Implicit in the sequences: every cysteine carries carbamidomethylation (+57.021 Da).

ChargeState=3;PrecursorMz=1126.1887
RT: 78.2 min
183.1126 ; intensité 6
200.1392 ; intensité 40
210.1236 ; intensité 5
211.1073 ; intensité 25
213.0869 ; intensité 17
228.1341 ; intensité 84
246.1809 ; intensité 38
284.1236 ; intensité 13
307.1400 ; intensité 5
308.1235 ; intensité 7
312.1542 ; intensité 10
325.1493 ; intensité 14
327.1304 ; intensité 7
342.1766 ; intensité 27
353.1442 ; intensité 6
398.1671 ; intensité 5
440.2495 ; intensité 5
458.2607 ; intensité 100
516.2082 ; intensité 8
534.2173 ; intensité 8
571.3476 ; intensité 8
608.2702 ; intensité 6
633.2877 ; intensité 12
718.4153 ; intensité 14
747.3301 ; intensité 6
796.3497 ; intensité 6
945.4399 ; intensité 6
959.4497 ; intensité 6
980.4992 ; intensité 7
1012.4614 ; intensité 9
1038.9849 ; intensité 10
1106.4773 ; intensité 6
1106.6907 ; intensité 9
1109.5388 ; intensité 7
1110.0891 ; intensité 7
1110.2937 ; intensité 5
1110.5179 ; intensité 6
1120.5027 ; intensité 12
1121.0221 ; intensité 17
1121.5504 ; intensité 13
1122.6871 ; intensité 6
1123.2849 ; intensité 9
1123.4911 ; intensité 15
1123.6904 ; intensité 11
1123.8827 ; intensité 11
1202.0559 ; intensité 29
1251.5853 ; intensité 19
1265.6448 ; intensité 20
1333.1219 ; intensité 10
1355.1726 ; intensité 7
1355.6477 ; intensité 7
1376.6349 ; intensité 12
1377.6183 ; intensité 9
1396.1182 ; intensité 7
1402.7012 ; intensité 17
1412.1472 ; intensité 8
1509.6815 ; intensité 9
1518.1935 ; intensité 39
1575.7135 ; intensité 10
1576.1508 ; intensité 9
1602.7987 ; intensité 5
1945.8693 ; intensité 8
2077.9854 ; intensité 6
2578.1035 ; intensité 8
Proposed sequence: NLNPDASYVYYCANETVHGVEFDFIPDVK (99%)
Modified residues: only the fixed ones; Formula: C153H218N36O49S; Monoisotopic mass: 3375.5394 Da; Precursor error: +1.4 ppm; Matched intensity: 73%; Protein match: Phosphoserine aminotransferase (PSAT1, Q9Y617); Organism: Homo sapiens
Fragment matches: 458.2607 = y4 | 228.1341 = b2 | 200.1392 = a2 | 1518.1935 = y26++ | 246.1809 = y2 | 1202.0559 = y20++ | 342.1766 = b3 | 211.1073 = b2-NH3 | 1265.6448 = y11 | 1251.5853 = y21++ | 1402.7012 = y12 | 213.0869 = internal PD | 325.1493 = b3-NH3 | 718.4153 = y6 | 284.1236 = internal PDA | 1120.5027 = y19++ | 1376.6349 = y23++ | 633.2877 = internal PDASYV | 312.1542 = internal PDV | 1333.1219 = y22++ | 1038.9849 = y18++ | 1012.4614 = y26+++ | 1509.6815 = y26-NH3++ | 1412.1472 = y24++ | 534.2173 = internal PDASY | 571.3476 = y5 | 1109.5388 = y9 | 980.4992 = y8 | 327.1304 = internal NPD | 608.2702 = b6-NH3 | 1602.7987 = y14 | 398.1671 = internal NPDA | 440.2495 = y4-H2O | 210.1236 = b2-H2O

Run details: This one is from Homo sapiens. Experimental condition: material: cell lysate tryptic digest; method: 1D RP UHPLC-MS/MS, 90 min gradient. For these spectra the fragmentation method was HCD.